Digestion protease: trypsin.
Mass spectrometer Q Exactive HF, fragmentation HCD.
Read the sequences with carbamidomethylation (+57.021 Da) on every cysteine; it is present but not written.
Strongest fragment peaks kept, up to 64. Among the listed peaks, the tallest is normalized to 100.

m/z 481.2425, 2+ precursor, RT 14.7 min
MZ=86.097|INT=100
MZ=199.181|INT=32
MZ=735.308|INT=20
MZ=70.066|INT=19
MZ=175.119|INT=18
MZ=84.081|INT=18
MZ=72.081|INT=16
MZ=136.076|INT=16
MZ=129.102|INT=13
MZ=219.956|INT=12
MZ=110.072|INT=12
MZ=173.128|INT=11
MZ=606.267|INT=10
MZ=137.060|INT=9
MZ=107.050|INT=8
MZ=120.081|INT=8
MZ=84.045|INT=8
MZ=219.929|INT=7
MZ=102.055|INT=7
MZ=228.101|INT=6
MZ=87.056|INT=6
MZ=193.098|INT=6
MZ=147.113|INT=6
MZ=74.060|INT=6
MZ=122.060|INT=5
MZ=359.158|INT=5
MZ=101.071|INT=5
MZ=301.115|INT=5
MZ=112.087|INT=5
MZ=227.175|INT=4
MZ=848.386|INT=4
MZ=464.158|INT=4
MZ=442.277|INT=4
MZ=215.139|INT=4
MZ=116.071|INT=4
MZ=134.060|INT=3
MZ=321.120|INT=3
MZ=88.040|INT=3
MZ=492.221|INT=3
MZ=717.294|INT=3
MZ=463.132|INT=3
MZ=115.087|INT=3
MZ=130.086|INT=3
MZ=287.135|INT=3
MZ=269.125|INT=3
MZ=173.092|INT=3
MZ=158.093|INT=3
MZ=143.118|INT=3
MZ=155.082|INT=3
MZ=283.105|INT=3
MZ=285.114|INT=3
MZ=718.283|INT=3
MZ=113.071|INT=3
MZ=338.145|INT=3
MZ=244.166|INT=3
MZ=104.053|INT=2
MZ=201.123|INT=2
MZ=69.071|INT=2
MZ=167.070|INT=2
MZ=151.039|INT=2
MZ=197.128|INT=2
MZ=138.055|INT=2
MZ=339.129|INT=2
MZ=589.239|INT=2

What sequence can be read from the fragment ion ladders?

From precursor m/z 481.2425 and charge 2+, the neutral mass comes to 960.470 Da.

We read the y series from the C-terminus, starting from water plus a proton (19.018):
y1 175.119: +156.101 = R
y 492.221: +317.102 = perhaps M + W (order unknown)
y 606.267: +114.046 = N
y 735.308: +129.041 = E
y 848.386: +113.078 = L/I
Between the last y ion and the whole peptide (MH+): 113.09 = L/I

These steps get as far as LLEN{317.102}R, leaving the gaps open. L is written for L/I.

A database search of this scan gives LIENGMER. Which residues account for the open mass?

- GME: calculated 317.105, observed 317.102
Peptide mass: 960.470 Da (calculated).

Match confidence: very strong
Peak identities:
- 84.045: imm(E-H2O)
- 86.097: imm(L/I)
- 87.056: imm(N)
- 102.055: imm(E)
- 104.053: imm(M)
- 112.087: imm(R-NH3)
- 158.093: y1-NH3
- 175.119: y1
- 199.181: a2
- 227.175: b2
- 283.105: int(ENG-H2O)
- 287.135: y2-NH3
- 301.115: int(ENG)
- 359.158: y6-H2O 2+
- 492.221: y4
- 589.239: y5-NH3
- 606.267: y5
- 717.294: y6-H2O
- 718.283: y6-NH3
- 735.308: y6
- 848.386: y7